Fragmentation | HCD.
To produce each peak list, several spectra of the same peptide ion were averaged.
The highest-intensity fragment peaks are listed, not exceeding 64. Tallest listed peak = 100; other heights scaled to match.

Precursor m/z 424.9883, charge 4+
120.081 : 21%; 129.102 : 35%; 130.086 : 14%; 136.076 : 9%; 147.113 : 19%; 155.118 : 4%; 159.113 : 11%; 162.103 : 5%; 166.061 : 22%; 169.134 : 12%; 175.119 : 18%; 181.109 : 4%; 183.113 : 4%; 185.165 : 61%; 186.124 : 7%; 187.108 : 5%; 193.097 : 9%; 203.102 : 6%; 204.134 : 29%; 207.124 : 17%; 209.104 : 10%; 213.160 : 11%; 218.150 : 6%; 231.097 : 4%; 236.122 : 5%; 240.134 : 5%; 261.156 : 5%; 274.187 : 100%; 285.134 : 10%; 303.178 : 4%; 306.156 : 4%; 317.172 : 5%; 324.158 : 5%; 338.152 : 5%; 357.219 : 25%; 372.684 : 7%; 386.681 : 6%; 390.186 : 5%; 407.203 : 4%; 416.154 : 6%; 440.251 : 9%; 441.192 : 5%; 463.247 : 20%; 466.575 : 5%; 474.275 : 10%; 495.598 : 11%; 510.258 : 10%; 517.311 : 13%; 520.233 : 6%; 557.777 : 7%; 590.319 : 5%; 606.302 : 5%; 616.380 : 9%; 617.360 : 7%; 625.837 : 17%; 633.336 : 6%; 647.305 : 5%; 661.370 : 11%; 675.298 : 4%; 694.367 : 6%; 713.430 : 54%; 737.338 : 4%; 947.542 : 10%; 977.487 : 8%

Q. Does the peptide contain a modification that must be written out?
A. Nope.

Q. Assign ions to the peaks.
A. 175.119 (y1), 274.187 (y2), 517.311 (y4), 616.380 (y5), 713.430 (y6), 357.219 (y6^2), 947.542 (y8), 474.275 (y8^2), 590.319 (y10^2), 625.837 (y11^2), 694.367 (y12^2), 463.247 (y12^3), 495.598 (y13^3), 213.160 (b2), 185.165 (a2), 181.109 (HA-CO internal), 209.104 (HA internal), 306.156 (PHA internal), 407.203 (PHAT internal), 440.251 (PVKD internal), 441.192 (HATM internal)

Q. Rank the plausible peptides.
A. {"LVPHATMPHPVKDVR": "confident, 99%"}